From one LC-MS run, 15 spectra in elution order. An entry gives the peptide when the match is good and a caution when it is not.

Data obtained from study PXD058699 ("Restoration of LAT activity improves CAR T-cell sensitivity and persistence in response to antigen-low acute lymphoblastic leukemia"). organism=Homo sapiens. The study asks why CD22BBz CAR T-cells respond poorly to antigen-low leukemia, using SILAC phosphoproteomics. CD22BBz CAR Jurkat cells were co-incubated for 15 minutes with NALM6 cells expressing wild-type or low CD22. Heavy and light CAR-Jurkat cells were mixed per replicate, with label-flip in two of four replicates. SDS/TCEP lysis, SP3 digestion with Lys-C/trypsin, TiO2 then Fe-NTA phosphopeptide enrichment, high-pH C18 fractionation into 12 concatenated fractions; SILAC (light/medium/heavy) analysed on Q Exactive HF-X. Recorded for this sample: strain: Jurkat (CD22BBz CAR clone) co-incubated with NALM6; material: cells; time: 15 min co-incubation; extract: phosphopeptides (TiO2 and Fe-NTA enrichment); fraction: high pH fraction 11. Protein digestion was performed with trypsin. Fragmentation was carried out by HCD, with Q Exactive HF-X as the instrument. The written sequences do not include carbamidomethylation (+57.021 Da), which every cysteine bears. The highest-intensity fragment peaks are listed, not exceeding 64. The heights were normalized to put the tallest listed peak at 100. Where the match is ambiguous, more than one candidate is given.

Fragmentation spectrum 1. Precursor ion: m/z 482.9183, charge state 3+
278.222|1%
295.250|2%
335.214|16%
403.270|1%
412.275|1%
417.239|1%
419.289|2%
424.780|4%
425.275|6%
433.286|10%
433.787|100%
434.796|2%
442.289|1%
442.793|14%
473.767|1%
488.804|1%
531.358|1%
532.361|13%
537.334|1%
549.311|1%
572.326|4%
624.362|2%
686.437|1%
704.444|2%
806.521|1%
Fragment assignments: y8-H3PO4^2 = 488.804, y9-H3PO4^2 = 537.334, y11-H3PO4^2 = 624.362
Top hit: TSSPHK(+4)EES(ph)PK(+4)K(+4)
Probability correct: 80%

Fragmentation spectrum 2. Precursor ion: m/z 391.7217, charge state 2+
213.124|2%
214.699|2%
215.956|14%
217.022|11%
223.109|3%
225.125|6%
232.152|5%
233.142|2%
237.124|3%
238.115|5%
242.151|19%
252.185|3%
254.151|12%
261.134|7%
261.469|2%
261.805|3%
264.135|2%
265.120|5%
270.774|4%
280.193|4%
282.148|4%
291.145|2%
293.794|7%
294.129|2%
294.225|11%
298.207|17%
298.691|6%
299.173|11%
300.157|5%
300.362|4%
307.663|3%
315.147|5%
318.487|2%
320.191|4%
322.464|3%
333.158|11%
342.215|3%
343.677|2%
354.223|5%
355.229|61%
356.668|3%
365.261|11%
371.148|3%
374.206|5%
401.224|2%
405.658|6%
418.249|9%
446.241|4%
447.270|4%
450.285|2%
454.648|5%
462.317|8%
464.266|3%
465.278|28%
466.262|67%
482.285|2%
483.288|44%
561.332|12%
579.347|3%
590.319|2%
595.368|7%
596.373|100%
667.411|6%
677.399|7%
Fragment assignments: y4^2 = 242.151, b3-H2O = 282.148, y2 = 298.207, y5^2 = 298.691, int LQG = 299.173, b3 = 300.157, int QGF = 333.158, y3 = 355.229, int LQGF = 446.241, y4-H2O = 465.278, y4-NH3 = 466.262, y4 = 483.288, y5-NH3 = 579.347, y5 = 596.373, y6 = 667.411
Top hit: DALQGFK(+4)
Probability correct: 99%
Stretches of unproven order: F6-K7

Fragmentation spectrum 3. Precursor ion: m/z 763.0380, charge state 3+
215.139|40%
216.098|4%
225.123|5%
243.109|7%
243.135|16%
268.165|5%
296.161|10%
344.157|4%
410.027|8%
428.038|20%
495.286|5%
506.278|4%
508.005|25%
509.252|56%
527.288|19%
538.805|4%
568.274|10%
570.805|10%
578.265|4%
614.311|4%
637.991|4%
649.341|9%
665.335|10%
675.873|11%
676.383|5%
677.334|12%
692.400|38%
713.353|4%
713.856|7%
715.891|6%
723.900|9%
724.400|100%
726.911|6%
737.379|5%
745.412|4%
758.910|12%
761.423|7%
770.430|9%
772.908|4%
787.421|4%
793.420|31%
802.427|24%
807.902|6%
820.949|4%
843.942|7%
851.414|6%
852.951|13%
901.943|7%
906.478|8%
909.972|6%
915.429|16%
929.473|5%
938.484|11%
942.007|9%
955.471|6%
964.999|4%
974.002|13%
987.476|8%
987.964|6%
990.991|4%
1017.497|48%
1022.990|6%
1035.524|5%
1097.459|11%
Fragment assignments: a2 = 215.139, int NT = 216.098, b2-H2O = 225.123, int AGN = 243.109, b2 = 243.135, b3-H2O = 296.161, int AGNT = 344.157, y9-CH4SO^2 = 495.286, y9^2 = 527.288, y10-CH4SO^2 = 538.805, b6-H2O = 568.274, y10^2 = 570.805, y12^2 = 675.873, y13-CH4SO^2 = 692.400, y13-NH3^2 = 715.891, y13^2 = 724.400, y6 = 737.379, y14-H3PO4^2 = 758.910, y15-H3PO4^2 = 802.427, y14^2 = 807.902, y15^2 = 851.414, y16-H3PO4^2 = 852.951, y16^2 = 901.943, y17-H3PO4^2 = 909.972, y18-H3PO4^2 = 938.484, y18-CH4SO^2 = 955.471, y19-H3PO4^2 = 974.002, y18^2 = 987.476, y19-CH4SO^2 = 990.991, y19^2 = 1022.990
Top hit: ELAGNTSS(ph)PPLSPGR(+6)PSPM(ox)QR(+6)
Probability correct: 99%
Protein: BCL11 transcription factor A (BCL11A, Q9H165); Location: 321-341; Stretches of unproven order: E1-L2, G4-N5, P10-L11, P13-R15, P16-R21

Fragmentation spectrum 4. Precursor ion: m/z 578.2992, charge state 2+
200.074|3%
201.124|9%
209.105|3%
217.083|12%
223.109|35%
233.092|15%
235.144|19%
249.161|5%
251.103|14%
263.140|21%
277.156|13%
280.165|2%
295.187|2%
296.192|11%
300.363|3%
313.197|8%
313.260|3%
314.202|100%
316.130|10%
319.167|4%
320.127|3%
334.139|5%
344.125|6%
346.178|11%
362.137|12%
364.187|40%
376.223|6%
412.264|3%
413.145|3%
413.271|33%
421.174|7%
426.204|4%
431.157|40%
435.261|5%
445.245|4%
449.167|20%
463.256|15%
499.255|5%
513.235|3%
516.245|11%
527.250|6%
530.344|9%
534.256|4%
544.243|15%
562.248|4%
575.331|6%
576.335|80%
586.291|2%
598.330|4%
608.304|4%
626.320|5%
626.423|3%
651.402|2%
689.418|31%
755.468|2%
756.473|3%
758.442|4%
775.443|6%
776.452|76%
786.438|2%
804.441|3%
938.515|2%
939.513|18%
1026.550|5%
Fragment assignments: int SI = 201.124, b2 = 217.083, int SY-CO = 223.109, int SY-H2O = 233.092, int YV-CO = 235.144, int IY-CO = 249.161, int SY = 251.103, int YV = 263.140, int IY = 277.156, y2-H2O = 296.192, y2 = 314.202, int YSI-H2O = 346.178, b3-H2O = 362.137, int YSI = 364.187, int IYV = 376.223, y3 = 413.271, int YVY = 426.204, b4-H2O = 449.167, int SIYV = 463.256, int YSIY = 527.250, b5-H2O = 562.248, y4 = 576.335, y5 = 689.418, y6-H2O = 758.442, y6 = 776.452, y7 = 939.513, y8 = 1026.550
Top hit: ESYSIYVYK(+4)
Probability correct: 99%
Stretches of unproven order: Y8-K9

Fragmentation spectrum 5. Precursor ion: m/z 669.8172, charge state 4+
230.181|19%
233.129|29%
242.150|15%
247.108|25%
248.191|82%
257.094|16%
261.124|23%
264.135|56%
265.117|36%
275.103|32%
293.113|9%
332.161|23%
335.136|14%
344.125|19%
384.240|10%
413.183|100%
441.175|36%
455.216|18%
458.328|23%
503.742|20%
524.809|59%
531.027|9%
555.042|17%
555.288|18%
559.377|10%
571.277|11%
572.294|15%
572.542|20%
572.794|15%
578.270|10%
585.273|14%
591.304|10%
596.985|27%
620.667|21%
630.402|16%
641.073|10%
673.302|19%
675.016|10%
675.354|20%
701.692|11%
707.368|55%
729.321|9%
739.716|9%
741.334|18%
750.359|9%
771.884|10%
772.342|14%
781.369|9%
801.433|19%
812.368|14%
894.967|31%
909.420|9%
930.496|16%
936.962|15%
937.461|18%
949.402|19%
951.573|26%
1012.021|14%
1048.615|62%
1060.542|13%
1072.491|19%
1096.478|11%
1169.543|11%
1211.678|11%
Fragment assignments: y2-H2O = 230.181, int PY-CO = 233.129, y2 = 248.191, int PY = 261.124, a2 = 265.117, b2-H2O = 275.103, b2 = 293.113, int PYA = 332.161, y7^2 = 384.240, y4 = 458.328, y10^2 = 524.809, y20^4 = 555.042, y20^4 isotope = 555.288, y5 = 559.377, int PSHQQ = 578.270, y16^3 = 596.985, y17^3 = 620.667, y6 = 630.402, y18^3 = 675.016, y18^3 isotope = 675.354, y19^3 = 707.368, y20^3 = 739.716, int PSHQQY = 741.334, y16^2 = 894.967, y17^2 = 930.496, y9 = 951.573, y18^2 = 1012.021, y10 = 1048.615, y19^2 = 1060.542, y11 = 1211.678
Top hit: EYS(ph)PPYAPSHQQYPPSHATPLPK(+4)
Probability correct: 95%
Protein: Zinc finger CCCH domain-containing protein 4 (ZC3H4, Q9UPT8); Location: 157-179; Stretches of unproven order: E1-Y2, P8-Q12, P15-S16, P20-L21, P22-K23

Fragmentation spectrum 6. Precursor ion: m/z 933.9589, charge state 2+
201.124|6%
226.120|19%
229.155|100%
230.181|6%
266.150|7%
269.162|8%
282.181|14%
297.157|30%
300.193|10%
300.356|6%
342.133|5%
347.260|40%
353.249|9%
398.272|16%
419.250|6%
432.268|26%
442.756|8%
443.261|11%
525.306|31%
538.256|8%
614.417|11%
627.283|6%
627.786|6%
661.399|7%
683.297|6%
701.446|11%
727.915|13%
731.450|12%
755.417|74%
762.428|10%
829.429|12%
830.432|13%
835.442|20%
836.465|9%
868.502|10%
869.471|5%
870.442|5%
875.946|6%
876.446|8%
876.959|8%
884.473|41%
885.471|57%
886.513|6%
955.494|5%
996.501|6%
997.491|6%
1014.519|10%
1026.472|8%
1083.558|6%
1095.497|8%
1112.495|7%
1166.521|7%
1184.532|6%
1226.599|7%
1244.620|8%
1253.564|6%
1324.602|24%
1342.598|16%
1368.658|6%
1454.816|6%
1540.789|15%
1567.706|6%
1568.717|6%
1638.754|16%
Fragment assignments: y4 = 432.268, y13^2 = 727.915, y7 = 755.417, y14-H3PO4^2 = 762.428, y8 = 868.502, b9-H3PO4 = 1014.519, b9 = 1112.495, y13 = 1454.816
Top hit: NMS(ph)PDEIK(+4)IPPEPPGR(+6)
Probability correct: 65%

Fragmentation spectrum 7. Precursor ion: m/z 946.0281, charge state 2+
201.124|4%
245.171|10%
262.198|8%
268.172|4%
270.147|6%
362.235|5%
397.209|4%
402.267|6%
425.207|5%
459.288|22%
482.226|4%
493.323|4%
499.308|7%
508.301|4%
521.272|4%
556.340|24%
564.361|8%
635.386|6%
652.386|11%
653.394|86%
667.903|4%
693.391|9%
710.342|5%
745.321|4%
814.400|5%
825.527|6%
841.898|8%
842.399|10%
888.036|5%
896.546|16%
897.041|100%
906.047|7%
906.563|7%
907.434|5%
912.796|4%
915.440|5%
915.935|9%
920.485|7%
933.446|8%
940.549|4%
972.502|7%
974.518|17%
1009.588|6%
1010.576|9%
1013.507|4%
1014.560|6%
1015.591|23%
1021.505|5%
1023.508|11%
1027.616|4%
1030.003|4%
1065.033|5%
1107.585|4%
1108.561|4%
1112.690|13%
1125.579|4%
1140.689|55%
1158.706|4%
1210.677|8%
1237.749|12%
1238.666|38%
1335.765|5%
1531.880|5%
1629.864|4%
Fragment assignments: int LS = 201.124, b2-NH3 = 245.171, b2 = 262.198, y4 = 362.235, y5 = 459.288, b5-H3PO4 = 499.308, y6 = 556.340, y7 = 653.394, b14-H3PO4^2 = 667.903, p-H3PO4^2 = 897.041, b11-NH3 = 1108.561, b11 = 1125.579, b12-H3PO4 = 1140.689, a12 = 1210.677, b13-H3PO4 = 1237.749, b12 = 1238.666, y17-H3PO4 = 1531.880, y17 = 1629.864
Top hit: VR(+6)PAS(ph)TGGLSLLPPPPGGK(+4)
Probability correct: 55%
Alternatives: VR(+6)PASTGGLS(ph)LLPPPPGGK(+4), probability 20%; VR(+6)PAST(ph)GGLSLLPPPPGGK(+4), probability 15%
Protein: Adaptin ear-binding coat-associated protein 2 (NECAP2, Q9NVZ3); Location: 177-195

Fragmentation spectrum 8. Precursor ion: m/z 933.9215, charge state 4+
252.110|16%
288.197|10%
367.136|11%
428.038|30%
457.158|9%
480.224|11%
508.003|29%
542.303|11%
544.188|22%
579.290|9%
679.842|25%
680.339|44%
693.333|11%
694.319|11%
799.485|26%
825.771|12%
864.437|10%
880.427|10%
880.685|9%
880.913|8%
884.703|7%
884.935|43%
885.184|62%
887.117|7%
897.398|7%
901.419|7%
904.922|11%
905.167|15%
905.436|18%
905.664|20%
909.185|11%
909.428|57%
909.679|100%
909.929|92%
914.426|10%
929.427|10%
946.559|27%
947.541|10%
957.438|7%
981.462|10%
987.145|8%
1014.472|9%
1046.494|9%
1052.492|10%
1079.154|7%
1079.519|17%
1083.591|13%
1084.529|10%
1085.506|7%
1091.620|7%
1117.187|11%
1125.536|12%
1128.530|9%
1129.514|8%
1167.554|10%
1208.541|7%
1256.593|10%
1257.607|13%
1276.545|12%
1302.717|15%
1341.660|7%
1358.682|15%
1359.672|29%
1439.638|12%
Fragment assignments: b2 = 252.110, y2 = 288.197, b3 = 367.136, b4 = 480.224, y11^2 = 542.303, b5 = 579.290, b6 = 694.319, y9 = 799.485, p-H3PO4^4 = 909.428, p-H3PO4^4 isotope = 909.679, p-H3PO4^4 2nd isotope = 909.929, p-H2O^4 = 929.427, y10 = 946.559, y11 = 1083.591, b24-H3PO4^2 = 1276.545
Top hit: HNDIVDS(ph)DSDAEDR(+6)GTLS(ph)AELTAAHFGGGGGLLHK(+4)
Probability correct: 20%
Alternatives: HNDIVDS(ph)DS(ph)DAEDR(+6)GTLSAELTAAHFGGGGGLLHK(+4), probability 15%; HNDIVDSDS(ph)DAEDR(+6)GTLS(ph)AELTAAHFGGGGGLLHK(+4), probability 15%; HNDIVDS(ph)DSDAEDR(+6)GT(ph)LSAELTAAHFGGGGGLLHK(+4), probability 10%

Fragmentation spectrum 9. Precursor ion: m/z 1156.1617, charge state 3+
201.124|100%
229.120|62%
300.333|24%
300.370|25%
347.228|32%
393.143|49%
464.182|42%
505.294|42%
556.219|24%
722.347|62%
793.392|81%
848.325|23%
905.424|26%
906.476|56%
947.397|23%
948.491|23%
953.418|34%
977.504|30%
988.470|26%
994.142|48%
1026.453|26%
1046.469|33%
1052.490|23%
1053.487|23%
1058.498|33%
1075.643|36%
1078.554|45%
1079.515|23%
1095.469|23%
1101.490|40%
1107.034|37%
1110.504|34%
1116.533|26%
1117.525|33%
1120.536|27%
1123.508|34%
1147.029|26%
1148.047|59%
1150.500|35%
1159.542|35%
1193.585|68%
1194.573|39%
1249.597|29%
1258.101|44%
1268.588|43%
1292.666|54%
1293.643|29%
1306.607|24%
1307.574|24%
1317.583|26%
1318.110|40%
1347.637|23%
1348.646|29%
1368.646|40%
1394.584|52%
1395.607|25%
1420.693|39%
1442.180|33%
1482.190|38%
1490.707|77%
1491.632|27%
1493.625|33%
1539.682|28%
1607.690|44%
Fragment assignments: a2 = 201.124, b2 = 229.120, y6 = 722.347, y7 = 793.392, y8 = 906.476, b10-H3PO4 = 953.418, y9 = 977.504, b11-H3PO4 = 1052.490, b11-H3PO4 isotope = 1053.487, y10 = 1078.554, p-H3PO4^3 = 1123.508, p-NH3^3 = 1150.500, y21-H3PO4^2 = 1159.542, y11 = 1193.585, y12 = 1292.666, y23^2 = 1306.607, y13 = 1420.693
Top hit: DISEGGES(ph)PVVQS(ph)DEEEVQVDTALATSHTDR(+6)
Probability correct: 65%
Alternatives: DIS(ph)EGGESPVVQS(ph)DEEEVQVDTALATSHTDR(+6), probability 25%
Protein: Dysbindin (DTNBP1, Q96EV8); Location: 309-339

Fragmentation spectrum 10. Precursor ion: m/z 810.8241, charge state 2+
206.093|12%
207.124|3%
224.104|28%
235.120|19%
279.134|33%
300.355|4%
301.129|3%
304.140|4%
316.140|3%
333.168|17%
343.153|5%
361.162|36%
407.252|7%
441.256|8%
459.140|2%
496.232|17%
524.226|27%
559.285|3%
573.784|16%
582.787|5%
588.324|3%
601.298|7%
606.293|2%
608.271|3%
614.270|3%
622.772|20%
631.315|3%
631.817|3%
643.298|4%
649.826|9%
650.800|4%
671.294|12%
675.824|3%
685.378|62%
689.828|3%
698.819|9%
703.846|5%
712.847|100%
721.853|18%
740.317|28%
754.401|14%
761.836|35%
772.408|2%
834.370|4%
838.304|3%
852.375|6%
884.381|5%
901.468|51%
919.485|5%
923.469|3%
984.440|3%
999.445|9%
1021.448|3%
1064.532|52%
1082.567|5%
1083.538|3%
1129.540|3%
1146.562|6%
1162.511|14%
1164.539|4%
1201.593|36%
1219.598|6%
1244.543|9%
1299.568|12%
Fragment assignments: int PH-CO = 207.124, b3-H3PO4 = 224.104, int PH = 235.120, y2 = 279.134, int HY = 301.129, b4-H3PO4 = 361.162, int PFR(+6) = 407.252, y3 = 441.256, b4 = 459.140, b5-H3PO4 = 524.226, y4 = 588.324, y9-H3PO4^2 = 601.298, b10-H3PO4^2 = 622.772, y10-H3PO4^2 = 649.826, b6-H3PO4 = 671.294, y5 = 685.378, y10^2 = 698.819, y6-H3PO4 = 754.401, p-H3PO4^2 = 761.836, y6-H2O = 834.370, y6 = 852.375, y7-H3PO4 = 901.468, y7 = 999.445, y8-H3PO4 = 1064.532, y8 = 1162.511, y9-H3PO4 = 1201.593, b10-H3PO4 = 1244.543, y9 = 1299.568
Top hit: GS(ph)PHYFS(ph)PFR(+6)PY
Probability correct: 99%
Protein: Serine/arginine-rich splicing factor 9 (SRSF9, Q13242); Location: 210-221; Stretches of unproven order: G1-S2, P11-Y12

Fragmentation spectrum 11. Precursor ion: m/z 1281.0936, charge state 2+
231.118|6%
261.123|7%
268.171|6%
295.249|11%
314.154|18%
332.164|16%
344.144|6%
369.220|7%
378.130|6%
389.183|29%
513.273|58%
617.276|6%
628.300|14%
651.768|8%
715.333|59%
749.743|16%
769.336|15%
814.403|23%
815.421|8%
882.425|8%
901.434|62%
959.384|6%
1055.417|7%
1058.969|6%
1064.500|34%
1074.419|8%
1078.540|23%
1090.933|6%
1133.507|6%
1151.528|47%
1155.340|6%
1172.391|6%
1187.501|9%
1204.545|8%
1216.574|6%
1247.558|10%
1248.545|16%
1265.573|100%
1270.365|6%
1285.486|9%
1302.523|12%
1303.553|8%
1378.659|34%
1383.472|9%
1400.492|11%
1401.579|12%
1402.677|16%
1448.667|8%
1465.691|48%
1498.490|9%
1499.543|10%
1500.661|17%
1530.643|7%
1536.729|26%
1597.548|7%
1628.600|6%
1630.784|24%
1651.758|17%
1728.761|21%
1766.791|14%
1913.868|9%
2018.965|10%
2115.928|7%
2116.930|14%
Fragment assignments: b2 = 231.118, b3-H2O = 314.154, b3 = 332.164, y7 = 769.336, y8 = 882.425, y19^2 = 1058.969, y10 = 1078.540, y14-H3PO4 = 1402.677, y14 = 1500.661, y16-H3PO4 = 1630.784, y16 = 1728.761, y19-H3PO4 = 2018.965, y19 = 2116.930
Top hit: VMTIPYQPMPASS(ph)PVICAGGQDR(+6)
Probability correct: 75%
Alternatives: VMTIPYQPMPAS(ph)SPVICAGGQDR(+6), probability 10%
Protein: Poly(rC)-binding protein 1 (PCBP1, Q15365); Location: 178-200

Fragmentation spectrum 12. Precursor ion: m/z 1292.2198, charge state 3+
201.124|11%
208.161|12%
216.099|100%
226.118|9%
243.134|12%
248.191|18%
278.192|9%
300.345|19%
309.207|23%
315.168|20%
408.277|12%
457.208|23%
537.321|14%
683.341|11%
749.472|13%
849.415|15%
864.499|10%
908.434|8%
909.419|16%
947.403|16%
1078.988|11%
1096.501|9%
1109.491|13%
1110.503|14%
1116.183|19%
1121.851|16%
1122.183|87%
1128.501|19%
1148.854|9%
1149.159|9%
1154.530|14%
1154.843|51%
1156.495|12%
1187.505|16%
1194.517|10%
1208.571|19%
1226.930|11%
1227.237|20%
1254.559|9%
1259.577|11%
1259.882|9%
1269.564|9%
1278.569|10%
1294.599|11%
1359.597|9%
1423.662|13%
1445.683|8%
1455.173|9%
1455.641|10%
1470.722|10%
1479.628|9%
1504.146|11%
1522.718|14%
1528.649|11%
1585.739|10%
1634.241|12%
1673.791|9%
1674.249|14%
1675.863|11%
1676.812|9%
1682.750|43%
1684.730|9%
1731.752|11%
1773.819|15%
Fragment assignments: y2 = 208.161, b2 = 216.099, y3 = 309.207, b3 = 315.168, y4 = 408.277, int PPFD = 457.208, y5 = 537.321, y7 = 749.472, y8 = 864.499, b17^2 = 947.403, y31^3 = 1187.505, p-H3PO4^3 = 1259.577, b12 = 1294.599, b13 = 1423.662, y13 = 1470.722, b14 = 1522.718, y14 = 1585.739, y31-H3PO4^2 = 1731.752
Top hit: SQVPPFDSHEVAEVGFS(ph)S(ph)NDDEDK(+4)DDDVIEVTGK(+4)
Probability correct: 90%
Protein: Helicase ARIP4 (RAD54L2, Q9Y4B4); Location: 1434-1467; Stretches of unproven order: S1-Q2, P4-A12, G15-S17, S18-D20, E22-D26, V28-I29, G33-K34

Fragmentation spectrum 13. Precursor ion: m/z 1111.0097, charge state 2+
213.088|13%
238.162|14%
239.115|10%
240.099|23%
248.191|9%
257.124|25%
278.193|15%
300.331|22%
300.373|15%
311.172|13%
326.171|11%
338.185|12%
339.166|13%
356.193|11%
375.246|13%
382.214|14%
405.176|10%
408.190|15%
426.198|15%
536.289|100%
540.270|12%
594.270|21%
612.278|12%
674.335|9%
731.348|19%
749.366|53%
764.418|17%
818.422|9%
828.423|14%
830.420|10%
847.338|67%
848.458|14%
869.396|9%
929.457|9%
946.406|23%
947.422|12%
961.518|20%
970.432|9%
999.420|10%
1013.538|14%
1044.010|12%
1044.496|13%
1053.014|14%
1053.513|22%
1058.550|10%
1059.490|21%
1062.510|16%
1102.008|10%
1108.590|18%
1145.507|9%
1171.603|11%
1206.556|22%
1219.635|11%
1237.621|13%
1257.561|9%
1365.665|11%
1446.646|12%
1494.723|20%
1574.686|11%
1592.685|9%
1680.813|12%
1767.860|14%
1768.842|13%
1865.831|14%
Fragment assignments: y2 = 238.162, b2-H2O = 239.115, b2-NH3 = 240.099, b2 = 257.124, b3-H2O = 338.185, b3-NH3 = 339.166, b3 = 356.193, y4 = 382.214, int QEF = 405.176, b4-NH3 = 426.198, y6 = 536.289, b5-NH3 = 612.278, y9-H3PO4 = 749.366, y9 = 847.338, y10 = 946.406, y11-H3PO4 = 961.518, y11 = 1059.490, p-H2O^2 = 1102.008, y12-H3PO4 = 1108.590, b9-NH3 = 1145.507, y12 = 1206.556, y13-H3PO4 = 1237.621, y14-H3PO4 = 1365.665, y14-NH3 = 1446.646, y15-H3PO4 = 1494.723, y15-H2O = 1574.686, y15 = 1592.685, y16-H3PO4 = 1680.813, y17-H3PO4 = 1767.860, y17 = 1865.831
Top hit: QQVSWEQEFLVGSS(ph)PGGSGR(+6)
Probability correct: 90%
Alternatives: QQVSWEQEFLVGS(ph)SPGGSGR(+6), probability 5%
Protein: Spindlin interactor and repressor of chromatin-binding protein (SPINDOC, Q9BUA3); Location: 69-88; Stretches of unproven order: S4-W5, E6-E8, G12-S14, P15-G16, G17-S18, G19-R20

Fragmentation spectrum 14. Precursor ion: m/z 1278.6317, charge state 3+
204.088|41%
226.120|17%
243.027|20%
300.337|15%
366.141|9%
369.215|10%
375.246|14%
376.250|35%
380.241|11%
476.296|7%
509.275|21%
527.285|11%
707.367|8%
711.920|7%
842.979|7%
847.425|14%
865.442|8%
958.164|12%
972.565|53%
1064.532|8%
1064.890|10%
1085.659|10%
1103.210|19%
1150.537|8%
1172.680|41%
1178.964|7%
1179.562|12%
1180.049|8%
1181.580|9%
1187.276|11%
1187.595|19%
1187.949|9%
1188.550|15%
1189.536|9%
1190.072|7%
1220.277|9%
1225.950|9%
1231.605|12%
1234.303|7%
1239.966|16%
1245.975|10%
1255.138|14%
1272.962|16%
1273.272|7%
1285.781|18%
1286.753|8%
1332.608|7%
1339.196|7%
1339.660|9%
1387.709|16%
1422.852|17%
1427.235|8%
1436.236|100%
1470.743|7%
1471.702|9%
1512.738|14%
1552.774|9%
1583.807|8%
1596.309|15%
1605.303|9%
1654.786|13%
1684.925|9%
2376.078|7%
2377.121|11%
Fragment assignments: int PQ = 226.120, b4 = 369.215, y3 = 375.246, y4 = 476.296, b6-H2O = 509.275, b6 = 527.285, y13^2 = 711.920, y15^2 = 842.979, b10-H3PO4 = 865.442, y9 = 972.565, y10 = 1085.659, y11 = 1172.680, y34^3 = 1225.950, p-H3PO4^3 = 1245.975, y22^2 = 1255.138, p-NH3^3 = 1272.962, y12 = 1285.781, y24^2 = 1339.196, y25^2 = 1387.709, y26-H2O^2 = 1427.235, y26^2 = 1436.236, y27-H3PO4^2 = 1470.743, y30-H3PO4^2 = 1605.303
Top hit: GTPLGTPATS(ph)PPPAPLCHSDDYVHISLPQATVTPPR(+6)
Probability correct: 85%
Protein: Hamartin (TSC1, Q92574); Location: 385-420; Stretches of unproven order: G1-T2, P3-L4, G5-T6, P7-S10, P13-A14, P15-D21, Y22-V23, P28-V32, P34-R36

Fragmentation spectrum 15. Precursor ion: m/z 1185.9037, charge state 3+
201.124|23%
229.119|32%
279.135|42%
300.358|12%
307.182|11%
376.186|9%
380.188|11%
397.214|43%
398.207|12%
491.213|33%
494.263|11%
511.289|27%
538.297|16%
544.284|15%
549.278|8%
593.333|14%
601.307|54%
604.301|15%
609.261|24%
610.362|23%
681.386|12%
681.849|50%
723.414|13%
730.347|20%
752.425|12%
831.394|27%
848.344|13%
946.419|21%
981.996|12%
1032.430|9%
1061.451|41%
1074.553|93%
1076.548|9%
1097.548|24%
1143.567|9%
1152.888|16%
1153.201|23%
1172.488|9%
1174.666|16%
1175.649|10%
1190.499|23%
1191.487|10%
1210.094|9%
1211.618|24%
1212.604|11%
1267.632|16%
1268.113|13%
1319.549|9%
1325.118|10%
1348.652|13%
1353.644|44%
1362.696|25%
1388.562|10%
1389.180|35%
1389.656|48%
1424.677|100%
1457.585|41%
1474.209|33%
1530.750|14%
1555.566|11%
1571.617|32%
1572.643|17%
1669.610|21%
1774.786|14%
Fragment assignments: b2 = 201.124, int LD = 229.119, y2-NH3 = 279.135, b4-H3PO4 = 398.207, b5-H3PO4 = 511.289, y4 = 538.297, b5 = 609.261, b6-H3PO4 = 610.362, b7-H3PO4 = 681.386, b8-H3PO4 = 752.425, y16^2 = 981.996, y9 = 1074.553, y20^2 = 1210.094, y10 = 1211.618, y21^2 = 1267.632, y22^2 = 1325.118, y11 = 1348.652, y23^2 = 1353.644, y24^2 = 1389.180, y25^2 = 1424.677, y26^2 = 1474.209, y27^2 = 1530.750
Top hit: SLT(ph)NLVAAGDDVLEDQEILMHHPPQVDELDR(+6)
Probability correct: 65%
Alternatives: S(ph)LTNLVAAGDDVLEDQEILMHHPPQVDELDR(+6), probability 25%
Protein: BTB/POZ domain-containing protein KCTD20 (KCTD20, Q7Z5Y7); Location: 374-404